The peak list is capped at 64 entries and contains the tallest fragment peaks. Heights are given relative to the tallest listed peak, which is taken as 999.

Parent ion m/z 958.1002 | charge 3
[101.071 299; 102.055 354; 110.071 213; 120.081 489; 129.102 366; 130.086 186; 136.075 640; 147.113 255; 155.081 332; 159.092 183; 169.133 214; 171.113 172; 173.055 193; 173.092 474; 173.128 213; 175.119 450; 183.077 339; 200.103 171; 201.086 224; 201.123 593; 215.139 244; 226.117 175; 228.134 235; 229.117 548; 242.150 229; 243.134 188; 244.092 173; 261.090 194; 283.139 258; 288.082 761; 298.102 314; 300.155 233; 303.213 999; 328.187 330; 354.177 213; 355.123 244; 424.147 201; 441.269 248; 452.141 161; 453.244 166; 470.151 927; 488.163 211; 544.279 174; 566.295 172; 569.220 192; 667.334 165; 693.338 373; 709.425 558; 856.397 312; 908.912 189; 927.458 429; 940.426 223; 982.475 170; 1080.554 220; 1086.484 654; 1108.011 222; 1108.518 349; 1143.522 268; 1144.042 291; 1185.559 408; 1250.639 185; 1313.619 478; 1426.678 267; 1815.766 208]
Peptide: EADGDVAGAATVMEELQVETYGSMDKR (90%)
Mods: none
Formula: C118H190N32O47S2
Precursor error: -4.0 ppm
Protein: GH11341p (Rpn5, Q9V3Z4)
Organism: Drosophila melanogaster
Stretches of unproven order: E1-A2, D3-D5, G8-E15, E19-T20, G22-D25
Identified fragments:
[101.071 299 = immonium Q; 102.055 354 = a1+; 110.071 213 = unassigned; 120.081 489 = unassigned; 129.102 366 = unassigned; 130.086 186 = unassigned; 136.075 640 = immonium Y; 147.113 255 = unassigned; 155.081 332 = unassigned; 159.092 183 = unassigned; 169.133 214 = unassigned; 171.113 172 = int VA; 173.055 193 = int DG; 173.092 474 = a2+; 173.128 213 = int TV-CO; 175.119 450 = y1+; 183.077 339 = b2-H2O+; 200.103 171 = int AGA; 201.086 224 = b2+; 201.123 593 = int TV; 215.139 244 = int EL-CO; 226.117 175 = unassigned; 228.134 235 = int QV; 229.117 548 = int VE; 242.150 229 = int LQ; 243.134 188 = int EL; 244.092 173 = int ADG; 261.090 194 = int ME; 283.139 258 = unassigned; 288.082 761 = int DGD; 298.102 314 = b3-H2O+; 300.155 233 = unassigned; 303.213 999 = y2+; 328.187 330 = unassigned; 354.177 213 = unassigned; 355.123 244 = b4-H2O+; 424.147 201 = unassigned; 441.269 248 = unassigned; 452.141 161 = unassigned; 453.244 166 = unassigned; 470.151 927 = b5-H2O+; 488.163 211 = b5+; 544.279 174 = unassigned; 566.295 172 = unassigned; 569.220 192 = b6-H2O+; 667.334 165 = unassigned; 693.338 373 = y6+; 709.425 558 = unassigned; 856.397 312 = y7+; 908.912 189 = unassigned; 927.458 429 = unassigned; 940.426 223 = y8-NH3+; 982.475 170 = unassigned; 1080.554 220 = unassigned; 1086.484 654 = y9+; 1108.011 222 = y20++; 1108.518 349 = y20++ iso1; 1143.522 268 = y21++; 1144.042 291 = unassigned; 1185.559 408 = y10+; 1250.639 185 = unassigned; 1313.619 478 = y11+; 1426.678 267 = y12+; 1815.766 208 = unassigned]

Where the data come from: Sample: Drosophila melanogaster. Cleavage enzyme: trypsin. Acquisition details: instrument Q Exactive, fragmentation HCD.